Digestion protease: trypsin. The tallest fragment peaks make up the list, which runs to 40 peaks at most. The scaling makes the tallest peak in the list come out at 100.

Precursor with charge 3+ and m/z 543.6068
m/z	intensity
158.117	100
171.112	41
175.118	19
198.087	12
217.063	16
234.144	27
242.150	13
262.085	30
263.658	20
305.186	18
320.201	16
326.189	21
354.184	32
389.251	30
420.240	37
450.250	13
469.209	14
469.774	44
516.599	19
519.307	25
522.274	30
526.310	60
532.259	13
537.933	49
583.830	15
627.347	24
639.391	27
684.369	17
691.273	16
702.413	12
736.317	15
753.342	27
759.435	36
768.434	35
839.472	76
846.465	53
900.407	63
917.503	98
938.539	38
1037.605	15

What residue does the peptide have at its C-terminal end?
R, arginine.

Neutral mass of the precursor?
Subtract 1.00728 from the m/z and multiply the result by 3: 1627.799 Da.

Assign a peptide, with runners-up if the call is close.
  M(ox)NNSEVVAEIHTLR [99%]

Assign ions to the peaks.
int(VA) (171.112); y1+ (175.118); b2-CH4SO+ (198.087); b2+ (262.085); y4++ (263.658); y5++ (320.201); y3+ (389.251); y7++ (420.240); y8++ (469.774); y9++ (519.307); p-CH4SO+++ (522.274); y4+ (526.310); p-NH3+++ (537.933); y10++ (583.830); y11++ (627.347); y5+ (639.391); y12++ (684.369); b6+ (691.273); y6+ (768.434); y7+ (839.472); y8+ (938.539); y9+ (1037.605)

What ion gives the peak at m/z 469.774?
Identity of m/z 469.774: y8++ - the last 8 residues (VAEIHTLR), charge 2+.

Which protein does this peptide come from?
Uncharacterized protein (AN1_LOCUS3586, A0A654EKR0), residues 724 to 737; the same sequence is also encoded elsewhere (other genes: 3).

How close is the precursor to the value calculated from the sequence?
The m/z should be 543.6069 in theory, so the error is -0.1 ppm.

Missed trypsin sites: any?
No.